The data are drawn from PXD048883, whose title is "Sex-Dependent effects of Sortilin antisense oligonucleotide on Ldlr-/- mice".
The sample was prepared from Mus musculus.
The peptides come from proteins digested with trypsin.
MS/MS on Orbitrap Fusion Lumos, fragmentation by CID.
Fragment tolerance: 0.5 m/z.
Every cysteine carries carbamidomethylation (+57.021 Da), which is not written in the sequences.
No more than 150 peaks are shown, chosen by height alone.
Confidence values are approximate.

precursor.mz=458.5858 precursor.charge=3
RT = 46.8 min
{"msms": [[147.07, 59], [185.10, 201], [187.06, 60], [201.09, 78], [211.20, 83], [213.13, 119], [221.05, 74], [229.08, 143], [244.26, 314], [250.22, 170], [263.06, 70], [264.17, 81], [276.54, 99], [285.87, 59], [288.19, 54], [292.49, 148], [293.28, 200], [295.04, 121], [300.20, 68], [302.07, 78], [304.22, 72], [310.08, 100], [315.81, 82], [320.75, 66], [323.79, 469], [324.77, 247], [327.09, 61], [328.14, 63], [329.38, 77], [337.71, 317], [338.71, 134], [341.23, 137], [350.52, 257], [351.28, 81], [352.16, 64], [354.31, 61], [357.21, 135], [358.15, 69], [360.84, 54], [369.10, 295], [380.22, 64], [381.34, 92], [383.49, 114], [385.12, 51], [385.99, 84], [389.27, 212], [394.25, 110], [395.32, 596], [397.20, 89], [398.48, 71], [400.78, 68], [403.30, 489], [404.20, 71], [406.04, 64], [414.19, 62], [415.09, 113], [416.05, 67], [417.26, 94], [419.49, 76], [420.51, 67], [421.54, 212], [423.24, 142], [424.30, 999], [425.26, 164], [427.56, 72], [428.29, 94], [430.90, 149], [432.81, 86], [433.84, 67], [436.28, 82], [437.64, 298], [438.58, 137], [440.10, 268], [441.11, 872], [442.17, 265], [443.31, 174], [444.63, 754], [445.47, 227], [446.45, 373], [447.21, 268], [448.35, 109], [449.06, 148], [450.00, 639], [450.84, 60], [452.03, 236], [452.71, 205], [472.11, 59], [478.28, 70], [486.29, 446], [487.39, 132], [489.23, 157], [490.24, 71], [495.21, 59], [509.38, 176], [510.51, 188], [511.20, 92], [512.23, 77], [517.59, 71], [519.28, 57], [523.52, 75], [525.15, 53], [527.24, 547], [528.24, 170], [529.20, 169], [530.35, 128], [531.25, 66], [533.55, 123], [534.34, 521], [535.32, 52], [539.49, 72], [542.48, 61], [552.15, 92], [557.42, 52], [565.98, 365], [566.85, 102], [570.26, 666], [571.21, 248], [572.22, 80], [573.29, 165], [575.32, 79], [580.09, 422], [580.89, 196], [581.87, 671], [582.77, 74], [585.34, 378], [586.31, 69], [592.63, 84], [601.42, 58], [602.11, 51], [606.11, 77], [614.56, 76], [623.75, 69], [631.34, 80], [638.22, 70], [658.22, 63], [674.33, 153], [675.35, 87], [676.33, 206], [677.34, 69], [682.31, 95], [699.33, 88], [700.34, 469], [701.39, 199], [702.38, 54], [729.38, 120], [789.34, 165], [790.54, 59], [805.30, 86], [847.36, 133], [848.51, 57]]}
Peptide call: AREVAFDVEIPK (0.99)
Monoisotopic mass: 1372.7351 Da; Bond coverage: 6 of 11; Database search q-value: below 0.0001; Organism: Mus musculus; Residues the ladder does not order: A1-A5, E9-I10
Assignments: 147.07: y1, 244.26: y2, 486.29: y4, 585.34: y5, 700.34: y6, 847.36: y7, 424.30: y7++, 527.24: b5, 264.17: b5++, 674.33: b6, 337.71: b6++, 789.34: b7, 395.32: b7++, 444.63: b8++, 565.98: b10++, 357.21: y3 or b3, 509.38: y9++ or b9++, 487.39: y4 13C, 528.24: b5 13C, 586.31: y5 13C, 675.35: b6 13C, 701.39: y6 13C, 790.54: b7 13C, 848.51: y7 13C